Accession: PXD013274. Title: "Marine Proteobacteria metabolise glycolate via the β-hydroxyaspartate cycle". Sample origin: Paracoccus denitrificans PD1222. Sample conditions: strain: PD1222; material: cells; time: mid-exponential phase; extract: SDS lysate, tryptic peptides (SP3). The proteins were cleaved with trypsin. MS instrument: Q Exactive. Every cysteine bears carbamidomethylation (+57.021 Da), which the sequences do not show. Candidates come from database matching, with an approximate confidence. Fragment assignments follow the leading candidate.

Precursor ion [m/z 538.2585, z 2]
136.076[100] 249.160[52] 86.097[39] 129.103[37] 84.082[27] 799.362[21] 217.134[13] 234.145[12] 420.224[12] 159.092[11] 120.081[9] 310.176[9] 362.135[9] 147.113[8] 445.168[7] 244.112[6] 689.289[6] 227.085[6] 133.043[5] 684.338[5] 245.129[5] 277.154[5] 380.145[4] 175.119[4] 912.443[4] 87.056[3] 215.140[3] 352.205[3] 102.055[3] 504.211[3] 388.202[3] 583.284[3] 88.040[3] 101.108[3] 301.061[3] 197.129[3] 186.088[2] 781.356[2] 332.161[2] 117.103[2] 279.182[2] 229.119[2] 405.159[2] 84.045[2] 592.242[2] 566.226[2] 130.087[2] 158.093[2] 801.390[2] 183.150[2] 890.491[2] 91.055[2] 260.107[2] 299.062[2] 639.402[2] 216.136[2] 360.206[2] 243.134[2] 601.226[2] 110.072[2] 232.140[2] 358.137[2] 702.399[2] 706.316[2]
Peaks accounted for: {"y1": 147.113, "y2": 234.145, "y3": 420.224, "y4": 583.284, "y5": 684.338, "y6": 799.362, "y7": 912.443, "b2": 277.154, "y1-H2O": 129.103, "y1-NH3": 130.087, "y2-H2O": 216.136, "y6-H2O": 781.356, "a2": 249.160, "int(ID)": 229.119, "int(DTY-H2O)": 362.135, "int(DTY)": 380.145, "int(DTYW)": 566.226, "immonium K-NH3": 84.082, "immonium L/I": 86.097, "immonium D": 88.040, "immonium K": 101.108, "immonium Y": 136.076, "immonium W": 159.092}
Putative IDs: {"YIDTYWSK": "99%"}
Molecular formula: C52H70N10O15
Error: +0.2 ppm
Bond coverage: 7 of 7
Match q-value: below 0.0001